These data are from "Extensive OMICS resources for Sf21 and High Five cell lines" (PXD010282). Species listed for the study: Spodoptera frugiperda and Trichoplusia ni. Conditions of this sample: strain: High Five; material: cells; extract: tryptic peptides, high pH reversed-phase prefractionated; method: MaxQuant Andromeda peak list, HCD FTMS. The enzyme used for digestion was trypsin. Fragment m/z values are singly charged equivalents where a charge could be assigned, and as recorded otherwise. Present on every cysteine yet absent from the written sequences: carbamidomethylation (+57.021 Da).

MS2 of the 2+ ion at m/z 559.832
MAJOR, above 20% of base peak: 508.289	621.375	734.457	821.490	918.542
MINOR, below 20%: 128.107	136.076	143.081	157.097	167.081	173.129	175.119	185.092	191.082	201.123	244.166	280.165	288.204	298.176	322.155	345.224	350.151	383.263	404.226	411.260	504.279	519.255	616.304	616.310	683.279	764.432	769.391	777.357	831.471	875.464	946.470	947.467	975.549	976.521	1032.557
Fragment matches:
- y1+ +R, 175.119
- y3+ +VA, 345.224
- y4+ +Y, 508.289
- y5+ +L, 621.375
- y6+ +L, 734.457
- y7+ +S, 821.490
- y8+ +P, 918.542
- b2+ +VT, 201.123
- b3+ +P, 298.176
- b3-H2O+, 280.165
- a2+, 173.129
- internal PS-CO, 157.097
- internal PS-H2O, 167.081
- internal PS, 185.092
- internal PSLL, 411.260
- imm. Y, 136.076
Proposed peptide: VTPSLLYVAR (99%)
PTMs: none | Elemental formula: C52H87N13O14 | Bond coverage: 7 of 9 | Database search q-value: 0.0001 | Order not shown by the fragments: V1-T2, V8-A9